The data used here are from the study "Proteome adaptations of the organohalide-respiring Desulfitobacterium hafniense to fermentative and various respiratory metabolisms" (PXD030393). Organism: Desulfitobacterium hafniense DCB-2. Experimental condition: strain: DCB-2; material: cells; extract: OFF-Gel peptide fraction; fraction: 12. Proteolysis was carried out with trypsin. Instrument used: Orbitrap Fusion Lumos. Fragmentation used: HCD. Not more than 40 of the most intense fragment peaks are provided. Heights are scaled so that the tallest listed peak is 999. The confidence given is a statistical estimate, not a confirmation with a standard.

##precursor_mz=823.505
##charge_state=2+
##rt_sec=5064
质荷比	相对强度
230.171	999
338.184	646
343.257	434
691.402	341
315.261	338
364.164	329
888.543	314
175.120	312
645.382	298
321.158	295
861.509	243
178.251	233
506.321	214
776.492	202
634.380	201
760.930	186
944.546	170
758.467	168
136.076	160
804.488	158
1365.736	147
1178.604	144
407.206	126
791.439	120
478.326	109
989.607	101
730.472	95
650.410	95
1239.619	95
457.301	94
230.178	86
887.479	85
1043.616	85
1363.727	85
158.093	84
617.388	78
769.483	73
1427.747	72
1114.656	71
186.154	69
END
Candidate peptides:
* (tmt)-LNTSIPK(tmt)SINT | high
Mods: a TMT 6/10/11-plex tag on the N-terminus and a TMT 6/10/11-plex tag on K7 | Molecular formula: C67[13C]8H130N16[15N]2O22 | Monoisotopic mass: 1644.9816 Da | Neutral mass: 1644.995 Da | Order not fixed by the main ion series: T3-S4, P6-S8, I9-T11
What each peak is: tag ion 230.171 | a(1) 315.261 | b(1) 343.257 | b(2) 457.301 | a(4) 617.388 | b(4) 645.382 | b(8)²⁺ 650.410 | a(5) 730.472 | b(5) 758.467 | internal PK(tmt)SIN 769.483 | y(6) 888.543